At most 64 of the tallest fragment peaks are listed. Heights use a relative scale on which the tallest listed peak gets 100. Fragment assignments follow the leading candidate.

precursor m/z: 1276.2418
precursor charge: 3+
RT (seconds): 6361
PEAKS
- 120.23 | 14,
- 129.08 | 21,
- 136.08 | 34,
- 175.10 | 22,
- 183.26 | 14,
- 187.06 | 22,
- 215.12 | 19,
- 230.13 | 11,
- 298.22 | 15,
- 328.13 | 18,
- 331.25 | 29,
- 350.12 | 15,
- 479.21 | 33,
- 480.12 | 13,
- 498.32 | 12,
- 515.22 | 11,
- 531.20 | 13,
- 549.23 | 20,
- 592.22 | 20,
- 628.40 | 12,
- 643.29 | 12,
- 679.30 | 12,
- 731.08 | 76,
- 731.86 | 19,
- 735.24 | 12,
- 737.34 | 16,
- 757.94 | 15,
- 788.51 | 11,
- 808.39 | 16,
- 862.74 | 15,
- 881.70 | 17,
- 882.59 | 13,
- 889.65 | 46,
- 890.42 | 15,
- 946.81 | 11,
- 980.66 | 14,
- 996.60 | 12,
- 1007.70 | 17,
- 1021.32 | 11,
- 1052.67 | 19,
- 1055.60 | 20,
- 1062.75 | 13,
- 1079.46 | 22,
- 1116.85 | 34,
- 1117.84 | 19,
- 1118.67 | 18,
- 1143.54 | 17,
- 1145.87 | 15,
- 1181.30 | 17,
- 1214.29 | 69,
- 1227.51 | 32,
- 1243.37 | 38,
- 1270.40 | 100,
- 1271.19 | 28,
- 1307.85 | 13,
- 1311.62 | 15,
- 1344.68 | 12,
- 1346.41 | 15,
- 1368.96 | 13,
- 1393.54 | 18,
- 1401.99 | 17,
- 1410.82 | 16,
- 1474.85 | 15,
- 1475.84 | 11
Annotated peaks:
136.08,Imm-Y
175.10,y1
187.06,b2
331.25,y2
350.12,b3
479.21,b4
480.12,b4 isotope
498.32,y8 2+
531.20,y4-H2O
549.23,y4
592.22,b5
731.08,y12 2+
735.24,y6
788.51,y13 2+
889.65,y15 2+
946.81,y16 2+
1116.85,y28 3+
1243.37,b21-H2O 2+ or b21-NH3 2+
1346.41,y22 2+
1474.85,y24 2+
Best match: ADYEIASKEQDFFFELDAMDHLQSFIADCDRR as its M+1 isotope (favoured) or ADYEIASKEQ[+0.9840]DFFFELDAMDHLQSFIADCDRR (outside chance)
Deamidation and a 13C precursor both add about 1 Da.
From protein: Putative RNA-binding protein Luc7-like 2 (Luc7l2, Q7TNC4) | Residues: 69-100 | Protein's organism: Mus musculus | Neutral mass: 3825.704 Da (M+1 peak)

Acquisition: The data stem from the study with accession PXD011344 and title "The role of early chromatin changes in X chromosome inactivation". Sample organism: Mus musculus. Conditions of this sample: strain: TX1072 female embryonic stem cell line or derived clone; material: embryonic stem cell nuclear extract; extract: anti-FLAG immunoprecipitation, on-bead digest. Digested with trypsin. Instrument: Orbitrap Fusion, HCD. Fragment m/z values are accurate only to about 0.5.